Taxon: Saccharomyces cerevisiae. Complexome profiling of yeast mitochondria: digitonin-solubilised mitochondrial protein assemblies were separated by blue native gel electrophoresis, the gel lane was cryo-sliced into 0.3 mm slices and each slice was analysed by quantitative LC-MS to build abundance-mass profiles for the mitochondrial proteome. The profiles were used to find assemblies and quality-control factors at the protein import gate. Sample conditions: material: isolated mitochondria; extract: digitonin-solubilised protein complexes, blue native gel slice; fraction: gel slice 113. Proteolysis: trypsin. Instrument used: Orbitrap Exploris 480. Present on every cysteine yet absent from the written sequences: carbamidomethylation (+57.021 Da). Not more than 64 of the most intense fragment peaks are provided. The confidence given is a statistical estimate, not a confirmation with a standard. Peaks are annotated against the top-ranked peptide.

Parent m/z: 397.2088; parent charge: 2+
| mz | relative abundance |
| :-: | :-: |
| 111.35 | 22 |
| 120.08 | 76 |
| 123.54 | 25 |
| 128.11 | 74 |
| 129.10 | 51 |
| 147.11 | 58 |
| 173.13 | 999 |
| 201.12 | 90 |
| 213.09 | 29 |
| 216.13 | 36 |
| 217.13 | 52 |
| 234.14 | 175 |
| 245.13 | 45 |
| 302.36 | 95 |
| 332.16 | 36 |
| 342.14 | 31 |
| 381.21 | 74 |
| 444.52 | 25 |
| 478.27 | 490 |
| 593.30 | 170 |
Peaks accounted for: 173.13 [a2]; 478.27 [y4]; 234.14 [y2]; 593.30 [y5]; 201.12 [b2]; 120.08 [imm. F]; 381.21 [y3]; 147.11 [y1]; 217.13 [PF-CO internal]; 129.10 [y1-H2O]; 245.13 [PF internal]; 332.16 [PFS internal]; 216.13 [y2-H2O]; 213.09 [DP internal]
Likeliest peptide: SIDPFSK, probability 99%
Elemental formula: C36H56N8O12
Theoretical neutral mass: 792.4018 Da
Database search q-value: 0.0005
Observed mass: 792.403 Da
Order not fixed by the main ion series: S1-I2